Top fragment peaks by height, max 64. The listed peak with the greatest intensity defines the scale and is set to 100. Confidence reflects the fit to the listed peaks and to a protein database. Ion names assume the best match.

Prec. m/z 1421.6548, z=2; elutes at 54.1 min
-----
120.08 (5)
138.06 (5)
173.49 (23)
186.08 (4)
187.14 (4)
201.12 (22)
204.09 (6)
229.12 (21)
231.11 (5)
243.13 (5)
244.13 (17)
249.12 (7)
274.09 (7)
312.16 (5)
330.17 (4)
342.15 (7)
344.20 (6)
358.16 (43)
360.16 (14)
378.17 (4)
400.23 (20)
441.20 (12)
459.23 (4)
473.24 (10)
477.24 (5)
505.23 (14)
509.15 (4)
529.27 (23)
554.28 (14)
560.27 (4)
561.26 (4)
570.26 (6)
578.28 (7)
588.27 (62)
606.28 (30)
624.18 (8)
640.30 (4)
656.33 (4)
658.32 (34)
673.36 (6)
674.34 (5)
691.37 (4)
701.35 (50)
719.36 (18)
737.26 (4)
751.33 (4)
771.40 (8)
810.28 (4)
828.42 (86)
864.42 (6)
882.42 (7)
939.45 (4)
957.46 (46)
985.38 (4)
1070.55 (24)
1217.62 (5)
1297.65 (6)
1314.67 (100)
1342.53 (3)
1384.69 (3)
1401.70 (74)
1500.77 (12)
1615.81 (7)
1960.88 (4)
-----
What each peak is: 244.13 = y2+ +PQ, 400.23 = y3+ +R, 529.27 = y4+ +E, 658.32 = y5+ +E, 771.40 = y6+ +L, 828.42 = y7+ +G, 957.46 = y8+ +E, 1070.55 = y9+ +L, 1217.62 = y10+ +F, 1314.67 = y11+ +P, 1401.70 = y12+ +S, 701.35 = y12++, 1500.77 = y13+ +V, 1615.81 = y14+ +D, 1960.88 = y17+ +DDD, 229.12 = b2+ +DL, 358.16 = b3+ +E, 505.23 = b4+ +F, 606.28 = b5+ +T, 719.36 = b6+ +I, 882.42 = b7+ +Y, 1342.53 = b11+, 939.45 = y8-H2O+, 1297.65 = y11-NH3+, 588.27 = b5-H2O+, 864.42 = b7-H2O+, 201.12 = a2+, 330.17 = a3+, 477.24 = a4+, 578.28 = a5+, 691.37 = a6+, 231.11 = internal FT-H2O, 243.13 = internal LE, 249.12 = internal FT, 360.16 = internal EFT-H2O, 378.17 = internal EFT, 509.15 = internal YDDD, 120.08 = Imm-F
Peptide candidates:
  DLEFTIYDDDDVSPFLEGLEERPQ (very high)
Modifications: none
Formula: C126H184N28O47
Theoretical neutral mass: 2841.2869 Da
Mass error: +2.9 ppm
Backbone bonds with an ion: 19 of 23
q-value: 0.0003
Protein match: Proteasome subunit alpha type-1 (PSMA1, P25786)

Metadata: Organism: Homo sapiens. Recorded for this sample: strain: SH-SY5Y; material: conditioned culture medium (secretome); genotype: wild type; medium: serum-free RPMI. Enzyme: trypsin. Fragmentation was carried out by HCD, with Orbitrap Fusion as the instrument.